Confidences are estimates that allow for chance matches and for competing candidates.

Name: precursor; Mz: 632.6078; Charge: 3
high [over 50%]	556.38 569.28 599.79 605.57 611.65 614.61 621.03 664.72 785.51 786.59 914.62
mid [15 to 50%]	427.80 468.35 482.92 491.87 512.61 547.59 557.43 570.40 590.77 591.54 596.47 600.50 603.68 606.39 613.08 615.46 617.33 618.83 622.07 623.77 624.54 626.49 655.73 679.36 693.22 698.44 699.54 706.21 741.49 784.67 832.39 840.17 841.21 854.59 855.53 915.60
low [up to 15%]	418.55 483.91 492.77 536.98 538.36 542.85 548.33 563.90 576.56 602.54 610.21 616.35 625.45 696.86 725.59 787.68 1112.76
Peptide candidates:
* SKDHQEEQESEGFM[+15.9949]AK, 99%
Elemental formula: C77H118N22O32S | Calculated mass: 1894.8003 Da | Precursor mass error: +0.7 ppm | Intensity explained: 41% | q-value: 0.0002 | Neutral mass: 1894.802 Da | Order not shown by the fragments: S1-H4, F13-M14, A15-K16
Fragment matches: 785.51 is y7, 569.28 is y5, 556.38 is b9++, 599.79 is b10++, 914.62 is y8, 664.72 is b11++, 786.59 is y7 13C, 698.44 is y6, 491.87 is b8++, 840.17 is b14++, 915.60 is y8 13C, 570.40 is y5 13C, 693.22 is b12++, 699.54 is y6 13C, 854.59 is b7, 596.47 is b5, 427.80 is b7++, 468.35 is b4, 725.59 is b6

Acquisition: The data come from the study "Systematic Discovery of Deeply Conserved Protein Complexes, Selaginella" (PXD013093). The analysed material came from Selaginella moellendorffii. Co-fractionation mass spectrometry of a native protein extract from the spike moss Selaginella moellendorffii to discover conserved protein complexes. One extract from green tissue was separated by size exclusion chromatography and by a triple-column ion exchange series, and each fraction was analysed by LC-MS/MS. Sample details: run type: fraction series; material: green tissue; extract: native protein extract, size exclusion chromatography; fraction: SEC fraction 05. The peptides come from proteins digested with trypsin. Source instrument: Orbitrap Fusion Lumos. Fragment m/z values are accurate only to about 0.5.